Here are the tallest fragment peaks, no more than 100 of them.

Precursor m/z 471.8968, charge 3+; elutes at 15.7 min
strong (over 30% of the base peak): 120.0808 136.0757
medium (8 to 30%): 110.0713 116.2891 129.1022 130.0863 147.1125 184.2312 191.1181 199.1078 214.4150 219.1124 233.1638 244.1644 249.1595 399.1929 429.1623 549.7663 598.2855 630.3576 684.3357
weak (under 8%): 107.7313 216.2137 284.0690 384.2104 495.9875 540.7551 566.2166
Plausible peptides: {"FAPESDHGANAGLK": "strong"}
Modifications: none
Elemental formula: C61H92N18O21
Precursor error: +0.1 ppm
Bonds covered: 5 of 13
Protein match: Peroxidase (ASPBRDRAFT_179180, A0A1L9UHG4)
Protein positions: 148-161
Species: Aspergillus brasiliensis
Neutral mass: 1412.669 Da
Order taken from the database: F1-A2, E4-D6, G8-L13
Assigned peaks:
imm(H): 110.0713
imm(F): 120.0808
y1-H2O: 129.1022
y1-NH3: 130.0863
y1: 147.1125
a2: 191.1181
b2: 219.1124
y8^2: 384.2104
y12^3: 399.1929
int PESD: 429.1623
y11-H2O^2: 540.7551
y11^2: 549.7663
int PESDH: 566.2166
y12^2: 598.2855
y7: 630.3576

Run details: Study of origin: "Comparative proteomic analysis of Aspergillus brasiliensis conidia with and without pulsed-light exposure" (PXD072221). This sample is of Aspergillus brasiliensis CBS 101740 origin. Recorded for this sample: strain: CBS 101740; material: conidia; treatment: untreated control; dose: 0 J/cm2. The proteins underwent trypsin digestion. Instrument: Q Exactive HF.